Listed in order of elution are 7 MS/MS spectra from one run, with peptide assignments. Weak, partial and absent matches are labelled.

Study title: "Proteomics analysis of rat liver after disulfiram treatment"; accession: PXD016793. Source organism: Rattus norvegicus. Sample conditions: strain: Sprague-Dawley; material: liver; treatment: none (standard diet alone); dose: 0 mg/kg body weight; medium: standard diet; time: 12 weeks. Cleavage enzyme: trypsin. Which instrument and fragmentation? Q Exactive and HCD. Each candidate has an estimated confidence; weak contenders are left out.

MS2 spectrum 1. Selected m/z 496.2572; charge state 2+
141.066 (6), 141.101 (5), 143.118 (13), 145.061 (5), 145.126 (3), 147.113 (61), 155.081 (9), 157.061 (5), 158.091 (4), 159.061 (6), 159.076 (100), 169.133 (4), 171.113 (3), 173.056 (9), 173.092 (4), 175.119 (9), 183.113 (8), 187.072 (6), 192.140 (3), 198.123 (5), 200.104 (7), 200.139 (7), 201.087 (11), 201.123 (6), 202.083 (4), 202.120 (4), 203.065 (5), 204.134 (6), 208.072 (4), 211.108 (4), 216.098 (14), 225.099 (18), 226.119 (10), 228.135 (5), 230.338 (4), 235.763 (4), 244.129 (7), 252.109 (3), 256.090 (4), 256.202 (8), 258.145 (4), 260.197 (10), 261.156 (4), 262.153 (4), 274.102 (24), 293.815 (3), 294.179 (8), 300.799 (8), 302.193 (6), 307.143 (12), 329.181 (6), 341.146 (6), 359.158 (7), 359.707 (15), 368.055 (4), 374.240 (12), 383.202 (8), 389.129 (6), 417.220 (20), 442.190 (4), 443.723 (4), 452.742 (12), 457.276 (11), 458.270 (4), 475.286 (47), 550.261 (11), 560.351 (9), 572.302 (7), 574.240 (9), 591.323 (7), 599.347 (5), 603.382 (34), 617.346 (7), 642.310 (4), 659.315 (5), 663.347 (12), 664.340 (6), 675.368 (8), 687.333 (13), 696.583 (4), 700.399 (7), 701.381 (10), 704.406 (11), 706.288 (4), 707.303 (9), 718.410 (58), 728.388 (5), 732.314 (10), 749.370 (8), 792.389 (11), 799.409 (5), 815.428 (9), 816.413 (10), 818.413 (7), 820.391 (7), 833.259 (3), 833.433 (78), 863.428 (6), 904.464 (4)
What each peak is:
* 147.113 = y1 +K
* 260.197 = y2 +I
* 374.240 = y3 +N
* 475.286 = y4 +T
* 603.382 = y5 +K
* 302.193 = y5 2+
* 718.410 = y6 +D
* 359.707 = y6 2+
* 833.433 = y7 +D
* 417.220 = y7 2+
* 904.464 = y8 +A
* 452.742 = y8 2+
* 159.076 = b2 +SA
* 274.102 = b3 +D
* 389.129 = b4 +D
* 732.314 = b7 +KTN
* 457.276 = y4-H2O
* 700.399 = y6-H2O
* 701.381 = y6-NH3
* 815.428 = y7-H2O
* 816.413 = y7-NH3
* 141.066 = b2-H2O
* 256.090 = b3-H2O
* 187.072 = int AD
* 200.139 = int NI-CO
* 216.098 = int TN
* 228.135 = int NI
* 244.129 = int DK
* 329.181 = int TNI
Best hit: SADDKTNIK [confident, 99%]
Molecular formula: C40H70N12O17
Share of listed intensity explained: 57%

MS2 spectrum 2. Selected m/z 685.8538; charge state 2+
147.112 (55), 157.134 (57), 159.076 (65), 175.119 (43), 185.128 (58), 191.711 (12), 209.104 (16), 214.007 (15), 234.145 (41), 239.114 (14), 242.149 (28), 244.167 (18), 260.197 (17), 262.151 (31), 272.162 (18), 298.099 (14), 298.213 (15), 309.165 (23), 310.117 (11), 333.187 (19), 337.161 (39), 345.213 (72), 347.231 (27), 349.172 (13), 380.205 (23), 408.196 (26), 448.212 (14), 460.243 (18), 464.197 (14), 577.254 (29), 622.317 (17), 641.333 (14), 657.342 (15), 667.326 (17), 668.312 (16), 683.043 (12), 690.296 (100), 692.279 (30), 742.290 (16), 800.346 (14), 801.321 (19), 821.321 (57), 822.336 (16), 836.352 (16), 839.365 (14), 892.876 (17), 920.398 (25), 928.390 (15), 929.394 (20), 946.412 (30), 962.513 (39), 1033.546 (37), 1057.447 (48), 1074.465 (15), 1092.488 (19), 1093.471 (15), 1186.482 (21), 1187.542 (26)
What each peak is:
* 147.112 = y1 +K
* 260.197 = y2 +L
* 347.231 = y3 +S
* 962.513 = y9
* 1033.546 = y10 +A
* 337.161 = b4
* 408.196 = b5 +A
* 839.365 = b9
* 641.333 = y13-NH3 2+
* 822.336 = b9-NH3
* 1092.488 = b12-H2O
* 1093.471 = b12-NH3
* 309.165 = a4
* 380.205 = a5
* 272.162 = int LAS
Best hit: AGAHANSETLASLK via the M+1 peak [likely, 75%]

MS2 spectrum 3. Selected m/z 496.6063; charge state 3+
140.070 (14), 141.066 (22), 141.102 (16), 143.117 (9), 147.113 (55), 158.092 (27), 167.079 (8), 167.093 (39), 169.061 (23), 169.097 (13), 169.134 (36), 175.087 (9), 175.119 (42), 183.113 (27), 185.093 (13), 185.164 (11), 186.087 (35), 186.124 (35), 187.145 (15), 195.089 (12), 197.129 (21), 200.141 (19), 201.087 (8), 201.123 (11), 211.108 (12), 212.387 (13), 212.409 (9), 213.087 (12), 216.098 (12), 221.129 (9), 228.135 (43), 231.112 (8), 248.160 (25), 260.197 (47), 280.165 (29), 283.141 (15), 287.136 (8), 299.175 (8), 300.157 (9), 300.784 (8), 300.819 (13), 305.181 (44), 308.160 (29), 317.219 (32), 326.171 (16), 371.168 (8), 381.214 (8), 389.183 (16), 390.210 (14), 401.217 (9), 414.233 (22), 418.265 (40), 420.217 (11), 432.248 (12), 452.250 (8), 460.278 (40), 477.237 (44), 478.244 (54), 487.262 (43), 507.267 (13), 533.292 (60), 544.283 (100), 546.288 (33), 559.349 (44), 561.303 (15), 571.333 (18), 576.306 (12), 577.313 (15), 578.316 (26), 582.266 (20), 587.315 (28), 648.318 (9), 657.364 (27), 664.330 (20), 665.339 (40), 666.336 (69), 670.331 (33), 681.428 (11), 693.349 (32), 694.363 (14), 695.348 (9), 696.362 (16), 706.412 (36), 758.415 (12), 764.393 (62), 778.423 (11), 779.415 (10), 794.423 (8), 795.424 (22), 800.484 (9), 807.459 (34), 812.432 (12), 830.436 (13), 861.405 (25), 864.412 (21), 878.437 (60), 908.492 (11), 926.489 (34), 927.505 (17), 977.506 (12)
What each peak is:
* 175.119 = y1 +R
* 390.210 = y3 +NT
* 487.262 = y4 +P
* 544.283 = y5 +G
* 657.364 = y6 +L
* 758.415 = y7 +T
* 926.489 = y9 +PA
* 561.303 = b5
* 830.436 = b8 +PAT
* 158.092 = y1-NH3
* 908.492 = y9-H2O
* 216.098 = b4-NH3 2+
* 812.432 = b8-H2O
Best hit: FDGKIPATLGPNTR via the M+1 peak [confident, 99%]
Molecular formula: C66H107N19O20
Share of listed intensity explained: 16%

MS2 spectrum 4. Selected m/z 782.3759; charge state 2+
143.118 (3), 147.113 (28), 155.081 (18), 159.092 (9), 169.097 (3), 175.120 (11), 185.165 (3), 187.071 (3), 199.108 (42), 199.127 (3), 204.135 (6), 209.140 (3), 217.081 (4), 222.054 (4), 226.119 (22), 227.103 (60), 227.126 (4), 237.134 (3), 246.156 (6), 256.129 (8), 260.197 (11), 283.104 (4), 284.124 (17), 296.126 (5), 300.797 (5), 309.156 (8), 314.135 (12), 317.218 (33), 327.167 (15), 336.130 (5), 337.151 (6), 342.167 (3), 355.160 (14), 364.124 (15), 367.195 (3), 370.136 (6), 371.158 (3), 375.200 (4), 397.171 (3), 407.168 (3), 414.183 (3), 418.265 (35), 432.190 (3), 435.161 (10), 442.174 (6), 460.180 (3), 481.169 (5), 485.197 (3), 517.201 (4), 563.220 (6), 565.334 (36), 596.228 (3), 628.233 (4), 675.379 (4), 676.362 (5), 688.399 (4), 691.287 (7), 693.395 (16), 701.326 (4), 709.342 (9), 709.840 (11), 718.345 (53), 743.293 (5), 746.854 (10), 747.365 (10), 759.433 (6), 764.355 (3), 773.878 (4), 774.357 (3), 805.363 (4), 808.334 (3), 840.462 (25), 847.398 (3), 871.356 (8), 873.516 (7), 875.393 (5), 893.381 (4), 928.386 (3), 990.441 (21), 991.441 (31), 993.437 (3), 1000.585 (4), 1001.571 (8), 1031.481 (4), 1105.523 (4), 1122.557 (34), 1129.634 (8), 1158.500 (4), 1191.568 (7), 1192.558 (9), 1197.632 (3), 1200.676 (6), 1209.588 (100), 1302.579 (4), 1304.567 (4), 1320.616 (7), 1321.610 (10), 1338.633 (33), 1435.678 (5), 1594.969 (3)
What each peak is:
* 147.113 = y1 +K
* 260.197 = y2 +I
* 317.218 = y3 +G
* 418.265 = y4 +T
* 565.334 = y5 +F
* 693.395 = y6 +Q
* 840.462 = y7 +F
* 1122.557 = y10 +D(-18.01)GQ
* 1209.588 = y11 +S
* 1338.633 = y12 +E
* 1435.678 = y13 +P
* 718.345 = y13 2+
* 746.854 = y14 2+ +G
* 226.119 = b3 +AGP
* 355.160 = b4 +E
* 596.228 = b7 +SD(-18.01)G
* 871.356 = b9 +QF
* 675.379 = y6-H2O
* 676.362 = y6-NH3
* 1105.523 = y10-NH3
* 1191.568 = y11-H2O
* 1192.558 = y11-NH3
* 1320.616 = y12-H2O
* 1321.610 = y12-NH3
* 709.342 = y13-H2O 2+
* 337.151 = b4-H2O
* 327.167 = a4
* 155.081 = int GP
* 199.108 = int PE-CO
* 217.081 = int ES
* 227.103 = int PE
* 283.104 = int D(-18.01)GQ
* 284.124 = int GPE
* 296.126 = int PES-H2O
* 314.135 = int PES
* 370.136 = int SD(-18.01)GQ
* 371.158 = int GPES
* 709.840 = y13-H2O 2+ iso1
Best hit: AGPESD(-18.01)GQFQFTGIK [probable, 85%]
Molecular formula: C70H102N18O23
Share of listed intensity explained: 68%

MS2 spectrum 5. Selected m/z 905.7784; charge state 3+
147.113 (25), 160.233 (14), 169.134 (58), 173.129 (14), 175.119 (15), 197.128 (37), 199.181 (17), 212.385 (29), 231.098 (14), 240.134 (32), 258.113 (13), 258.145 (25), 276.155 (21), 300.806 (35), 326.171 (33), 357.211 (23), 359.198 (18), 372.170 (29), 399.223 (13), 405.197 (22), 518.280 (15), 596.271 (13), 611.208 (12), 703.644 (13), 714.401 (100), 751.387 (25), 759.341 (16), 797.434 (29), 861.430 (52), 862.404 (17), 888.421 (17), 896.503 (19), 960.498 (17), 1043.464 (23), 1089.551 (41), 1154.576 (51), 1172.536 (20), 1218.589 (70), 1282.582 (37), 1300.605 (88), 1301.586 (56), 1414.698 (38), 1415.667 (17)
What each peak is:
* 147.113 = y1 +K
* 276.155 = y2 +E
* 405.197 = y3 +E
* 518.280 = y4 +L
* 714.401 = y6 +PV
* 861.430 = y7 +M(+15.99)
* 960.498 = y8 +V
* 1089.551 = y9 +E
* 1218.589 = y10 +E
* 1414.698 = y12 +PV
* 258.145 = b2 +EK
* 357.211 = b3 +V
* 751.387 = b6 +WAH
* 1172.536 = b9 +YEE
* 797.434 = y7-CH4SO
* 896.503 = y8-CH4SO
* 240.134 = b2-H2O
* 1282.582 = b10-H2O
* 169.134 = int PV-CO
* 197.128 = int PV
* 326.171 = int PVE
Best hit: EKVWAHYEEQPVEEVM(+15.99)PVLEEK via the M+1 peak [confident, 99%]
Molecular formula: C122H184N28O40S
Share of listed intensity explained: 58%

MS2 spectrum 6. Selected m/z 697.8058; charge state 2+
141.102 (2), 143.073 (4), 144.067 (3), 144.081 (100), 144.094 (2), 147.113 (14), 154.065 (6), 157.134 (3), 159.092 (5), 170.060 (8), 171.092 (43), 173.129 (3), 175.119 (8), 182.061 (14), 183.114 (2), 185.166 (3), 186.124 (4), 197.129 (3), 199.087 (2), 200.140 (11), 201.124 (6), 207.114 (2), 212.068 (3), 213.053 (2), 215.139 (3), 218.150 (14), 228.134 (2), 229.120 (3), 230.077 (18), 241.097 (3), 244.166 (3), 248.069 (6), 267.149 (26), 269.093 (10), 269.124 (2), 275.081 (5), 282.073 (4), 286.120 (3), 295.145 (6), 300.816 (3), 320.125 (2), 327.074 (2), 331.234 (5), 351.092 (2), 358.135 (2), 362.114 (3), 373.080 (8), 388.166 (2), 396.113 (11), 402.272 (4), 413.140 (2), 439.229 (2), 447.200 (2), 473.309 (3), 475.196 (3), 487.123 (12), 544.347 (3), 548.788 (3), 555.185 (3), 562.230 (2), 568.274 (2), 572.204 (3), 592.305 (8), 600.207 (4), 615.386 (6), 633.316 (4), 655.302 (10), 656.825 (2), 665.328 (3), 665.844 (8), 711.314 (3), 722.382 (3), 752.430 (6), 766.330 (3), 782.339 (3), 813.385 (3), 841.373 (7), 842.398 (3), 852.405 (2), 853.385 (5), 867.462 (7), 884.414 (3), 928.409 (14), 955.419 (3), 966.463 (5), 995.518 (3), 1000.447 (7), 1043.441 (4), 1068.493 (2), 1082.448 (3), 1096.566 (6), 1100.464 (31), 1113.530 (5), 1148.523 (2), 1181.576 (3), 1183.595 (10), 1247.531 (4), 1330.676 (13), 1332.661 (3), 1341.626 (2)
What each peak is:
* 175.119 = y1 +R
* 439.229 = y3 +TY
* 568.274 = y4 +E
* 655.302 = y5 +S
* 841.373 = y6 +W
* 928.409 = y7 +S
* 1043.441 = y8 +N(+0.98)
* 1100.464 = y9 +G
* 1247.531 = y10 +F
* 295.145 = b2 +FF
* 1082.448 = y9-H2O
* 267.149 = a2
* 159.092 = imm(W)
Best hit: FFGN(+0.98)SWSETYR [confident, 99%]
Molecular formula: C65H83N15O20
Share of listed intensity explained: 19%

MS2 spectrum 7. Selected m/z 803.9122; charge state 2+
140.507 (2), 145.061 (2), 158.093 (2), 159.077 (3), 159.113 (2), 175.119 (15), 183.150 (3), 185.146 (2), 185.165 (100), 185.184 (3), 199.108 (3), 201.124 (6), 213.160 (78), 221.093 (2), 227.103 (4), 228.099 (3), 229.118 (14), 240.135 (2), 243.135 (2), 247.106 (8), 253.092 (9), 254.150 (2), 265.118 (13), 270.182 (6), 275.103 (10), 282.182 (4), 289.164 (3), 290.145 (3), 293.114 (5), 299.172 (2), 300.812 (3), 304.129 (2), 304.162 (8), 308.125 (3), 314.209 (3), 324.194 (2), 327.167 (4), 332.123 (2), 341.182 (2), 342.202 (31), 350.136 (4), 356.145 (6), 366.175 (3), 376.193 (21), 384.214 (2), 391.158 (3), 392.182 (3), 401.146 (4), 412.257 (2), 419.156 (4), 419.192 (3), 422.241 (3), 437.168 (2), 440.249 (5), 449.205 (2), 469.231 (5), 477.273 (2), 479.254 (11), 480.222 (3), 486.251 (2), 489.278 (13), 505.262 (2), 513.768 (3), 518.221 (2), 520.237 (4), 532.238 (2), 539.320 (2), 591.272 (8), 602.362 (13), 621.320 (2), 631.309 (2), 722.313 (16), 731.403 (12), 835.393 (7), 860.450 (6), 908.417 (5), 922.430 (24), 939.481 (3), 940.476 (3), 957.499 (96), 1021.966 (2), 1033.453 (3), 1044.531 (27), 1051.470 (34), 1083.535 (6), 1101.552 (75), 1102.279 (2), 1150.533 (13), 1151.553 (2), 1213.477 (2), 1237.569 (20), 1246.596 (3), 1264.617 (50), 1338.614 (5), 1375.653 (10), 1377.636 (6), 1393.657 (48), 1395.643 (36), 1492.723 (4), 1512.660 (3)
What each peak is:
* 175.119 = y1 +R
* 289.164 = y2 +N
* 376.193 = y3 +S
* 489.278 = y4 +L
* 602.362 = y5 +L
* 731.403 = y6 +E
* 860.450 = y7 +E
* 957.499 = y8 +P
* 479.254 = y8 2+
* 1044.531 = y9 +S
* 1101.552 = y10 +G
* 1264.617 = y11 +Y
* 1393.657 = y12 +E
* 1492.723 = y13 +V
* 213.160 = b2 +IV
* 342.202 = b3 +E
* 505.262 = b4 +Y
* 158.093 = y1-NH3
* 939.481 = y8-H2O
* 940.476 = y8-NH3
* 513.768 = y9-H2O 2+
* 1083.535 = y10-H2O
* 1246.596 = y11-H2O
* 1375.653 = y12-H2O
* 324.194 = b3-H2O
* 631.309 = b6-H2O
* 185.165 = a2
* 314.209 = a3
* 477.273 = a4
* 145.061 = int GS
* 199.108 = int PE-CO
* 201.124 = int LS
* 221.093 = int YG
* 227.103 = int PE
* 229.118 = int VE
* 243.135 = int EL
* 265.118 = int EY-CO
* 275.103 = int EY-H2O
* 293.114 = int EY
* 308.125 = int YGS
* 332.123 = int EYG-H2O
* 350.136 = int EYG
* 356.145 = int PEE
* 392.182 = int VEY
* 437.168 = int EYGS
* 449.205 = int VEYG
* 469.231 = int PEEL
Best hit: IVEYGSPEELLSNR via the M+1 peak [confident, 99%]
Molecular formula: C70H112N18O25
Share of listed intensity explained: 71%